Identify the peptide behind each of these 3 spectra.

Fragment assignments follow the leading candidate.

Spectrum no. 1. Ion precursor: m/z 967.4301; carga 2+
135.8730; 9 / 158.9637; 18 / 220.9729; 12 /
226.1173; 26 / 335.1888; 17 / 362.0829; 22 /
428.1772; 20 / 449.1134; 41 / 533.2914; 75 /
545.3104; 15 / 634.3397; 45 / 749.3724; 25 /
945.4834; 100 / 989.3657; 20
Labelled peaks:
945.48,y9
533.29,y5
634.34,y6
449.11,internal-PC(mmts)DS
226.12,internal-PQ
749.37,y7
362.08,internal-PC(mmts)D
428.18,internal-DSPQ
989.37,b9
335.19,y3
Rank 1: IPC(mmts)DSPQSDPVDTPTSTK
P(correct): 0.90
Mods: methylthio (MMTS) blocking on C3
Order not fixed by the main ion series: I1-D9, P10-V11, P14-T15, S16-K18

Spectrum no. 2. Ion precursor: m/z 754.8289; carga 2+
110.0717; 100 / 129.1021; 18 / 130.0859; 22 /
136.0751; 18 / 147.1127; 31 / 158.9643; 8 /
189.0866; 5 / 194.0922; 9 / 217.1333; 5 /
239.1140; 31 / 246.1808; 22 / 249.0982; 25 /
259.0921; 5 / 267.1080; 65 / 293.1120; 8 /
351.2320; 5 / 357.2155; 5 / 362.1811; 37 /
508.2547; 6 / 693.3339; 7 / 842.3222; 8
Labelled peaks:
110.07,imm H
267.11,b2
362.18,b3-H2O
147.11,y1
239.11,a2
249.10,b2-H2O
130.09,y1-NH3
246.18,y2
129.10,y1-H2O
136.08,imm Y
293.11,internal-YE
842.32,b7
693.33,b6
508.25,b4
357.22,y3-H2O
259.09,internal-EE
Rank 1: HELQANC(mmts)YEEVK
P(correct): 0.99
Mods: methylthio (MMTS) blocking on C7
Order not fixed by the main ion series: H1-E2, L3-Q4, A5-N6, Y8-E10

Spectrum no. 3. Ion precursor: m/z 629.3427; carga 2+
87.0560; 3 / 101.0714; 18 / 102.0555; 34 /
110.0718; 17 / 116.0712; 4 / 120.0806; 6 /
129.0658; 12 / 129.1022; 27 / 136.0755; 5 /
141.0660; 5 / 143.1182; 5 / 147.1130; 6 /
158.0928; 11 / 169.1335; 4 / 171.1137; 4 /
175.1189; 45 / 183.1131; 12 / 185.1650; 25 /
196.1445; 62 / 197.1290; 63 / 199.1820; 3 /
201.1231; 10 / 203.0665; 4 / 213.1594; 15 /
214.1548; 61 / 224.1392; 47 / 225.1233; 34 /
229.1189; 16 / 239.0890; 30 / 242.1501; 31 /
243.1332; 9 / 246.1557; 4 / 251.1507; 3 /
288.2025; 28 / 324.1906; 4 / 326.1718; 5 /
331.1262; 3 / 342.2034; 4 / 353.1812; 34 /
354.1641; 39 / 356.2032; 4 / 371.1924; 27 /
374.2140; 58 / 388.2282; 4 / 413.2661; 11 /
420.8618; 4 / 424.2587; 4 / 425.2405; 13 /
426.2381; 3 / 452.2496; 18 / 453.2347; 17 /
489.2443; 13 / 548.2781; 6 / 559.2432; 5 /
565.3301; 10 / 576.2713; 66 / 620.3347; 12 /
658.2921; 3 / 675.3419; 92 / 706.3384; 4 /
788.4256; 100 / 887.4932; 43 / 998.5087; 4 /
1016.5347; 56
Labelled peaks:
788.43,y7
675.34,y6
576.27,y5
214.15,a2
374.21,y3
1016.53,y9
224.14,b2-H2O
175.12,y1
887.49,y8
354.16,b3-NH3
102.06,imm E
225.12,b2-NH3
353.18,b3-H2O
242.15,b2
371.19,b3
185.17,internal-VL-CO
101.07,a1
452.25,b4-H2O
453.23,b4-NH3
229.12,internal-EV
213.16,internal-VL
489.24,y4
620.33,p-H2O(2+)
158.09,y1-NH3
565.33,b5-H2O
201.12,internal-EV-CO
243.13,internal-LE
559.24,y5-NH3
342.20,internal-LEV
246.16,y2
356.20,y3-H2O
324.19,internal-LEV-H2O
203.07,internal-SD
331.13,internal-SDQ
Rank 1: QLEVLVSDQAR
P(correct): 0.99
Mods: none
Order not fixed by the main ion series: Q1-L2

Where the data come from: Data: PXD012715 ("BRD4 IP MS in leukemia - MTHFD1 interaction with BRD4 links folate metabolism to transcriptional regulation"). Source species: Homo sapiens. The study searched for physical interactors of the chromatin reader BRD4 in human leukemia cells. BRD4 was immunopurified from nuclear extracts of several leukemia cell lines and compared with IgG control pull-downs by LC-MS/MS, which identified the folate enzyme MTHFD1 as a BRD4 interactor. Sample conditions: material: nuclear extract of leukemia cells; treatment: anti-BRD4 pull-down; extract: BRD4 immunopurification, on-bead digest. Proteolysis was carried out with trypsin. How were the spectra acquired? On Q Exactive, using HCD.